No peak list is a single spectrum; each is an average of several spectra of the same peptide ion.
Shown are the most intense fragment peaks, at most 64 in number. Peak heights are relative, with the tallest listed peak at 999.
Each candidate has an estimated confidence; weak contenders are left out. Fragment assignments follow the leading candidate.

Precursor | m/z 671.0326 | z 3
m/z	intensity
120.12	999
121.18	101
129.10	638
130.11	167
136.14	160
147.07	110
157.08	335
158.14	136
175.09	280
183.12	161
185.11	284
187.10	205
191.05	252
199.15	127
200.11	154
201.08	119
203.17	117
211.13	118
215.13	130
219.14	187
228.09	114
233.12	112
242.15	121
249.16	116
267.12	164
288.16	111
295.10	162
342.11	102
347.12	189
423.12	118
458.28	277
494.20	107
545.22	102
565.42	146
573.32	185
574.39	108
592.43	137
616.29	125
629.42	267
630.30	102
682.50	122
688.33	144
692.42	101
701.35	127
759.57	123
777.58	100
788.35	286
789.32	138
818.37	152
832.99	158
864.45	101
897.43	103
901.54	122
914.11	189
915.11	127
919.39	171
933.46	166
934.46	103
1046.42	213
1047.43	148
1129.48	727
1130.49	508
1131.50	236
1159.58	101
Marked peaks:
* 175.09 = y1 +R
* 288.16 = y2 +L
* 458.28 = y4 +AV
* 573.32 = y5 +D
* 701.35 = y6 +Q
* 788.35 = y7 +S
* 919.39 = y8 +M
* 1129.48 = y10 +PL
* 565.42 = y10(2+)
* 629.42 = y11(2+) +K
* 759.57 = y13(2+) +FI
* 832.99 = y14(2+) +F
* 897.43 = y15(2+) +Q
* 219.14 = b2 +FA
* 347.12 = b3 +Q
* 494.20 = b4 +F
* 777.58 = b13(2+)
* 157.08 = y1-18
* 864.45 = b7-18
* 191.05 = a2
* 120.12 = imm(F)
* 789.32 = y7+i
* 1130.49 = y10+i
Possible sequences: {"FAQFFIKPLMSQDAVLR": "near certain"}
Modifications: none
Elemental formula: C95H147N23O23S
Monoisotopic mass: 2010.0761 Da
Matched intensity: 49%
Stretches of unproven order: F1-A2, F5-I6, P8-L9, A14-V15

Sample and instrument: Source organism: Zea mays. Fragmentation by HCD. Fragments were measured at unit resolution, so match them within 0.5 m/z.